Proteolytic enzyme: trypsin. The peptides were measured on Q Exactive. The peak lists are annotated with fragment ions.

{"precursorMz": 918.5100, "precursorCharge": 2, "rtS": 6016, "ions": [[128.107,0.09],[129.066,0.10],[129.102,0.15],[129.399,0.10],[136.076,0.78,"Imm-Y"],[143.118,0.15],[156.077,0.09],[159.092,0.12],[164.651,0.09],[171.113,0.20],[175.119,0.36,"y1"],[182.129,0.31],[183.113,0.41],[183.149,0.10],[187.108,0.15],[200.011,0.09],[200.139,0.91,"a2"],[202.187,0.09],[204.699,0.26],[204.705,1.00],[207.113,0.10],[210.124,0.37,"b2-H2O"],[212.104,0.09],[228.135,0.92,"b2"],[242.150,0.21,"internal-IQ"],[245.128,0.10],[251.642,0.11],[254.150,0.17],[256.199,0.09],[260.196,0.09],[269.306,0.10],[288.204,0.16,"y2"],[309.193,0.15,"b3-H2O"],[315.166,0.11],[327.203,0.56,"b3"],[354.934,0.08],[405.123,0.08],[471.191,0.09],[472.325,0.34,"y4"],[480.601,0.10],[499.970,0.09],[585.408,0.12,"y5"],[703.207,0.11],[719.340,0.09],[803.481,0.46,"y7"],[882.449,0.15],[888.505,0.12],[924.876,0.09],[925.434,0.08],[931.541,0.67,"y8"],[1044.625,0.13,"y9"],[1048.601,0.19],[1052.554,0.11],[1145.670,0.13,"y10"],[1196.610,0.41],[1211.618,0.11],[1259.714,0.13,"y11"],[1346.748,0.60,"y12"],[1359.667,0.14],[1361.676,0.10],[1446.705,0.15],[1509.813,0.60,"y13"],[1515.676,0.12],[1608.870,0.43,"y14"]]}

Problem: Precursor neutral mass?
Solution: With 1.00728 as the proton mass, (m/z − 1.00728) × 2 = 1835.005 Da.

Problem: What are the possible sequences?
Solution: QVVYSNTIQSMIAIIR, 0.99

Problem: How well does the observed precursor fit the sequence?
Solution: A theoretical m/z of 918.5060 puts the error at +4.3 ppm.

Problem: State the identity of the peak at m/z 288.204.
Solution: m/z 288.204, ion y2, the last 2 residues (IR), charge 1+.

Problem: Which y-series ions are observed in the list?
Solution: y1, y2, y4, y5, y7, y8, y9, y10, y11, y12, y13 and y14.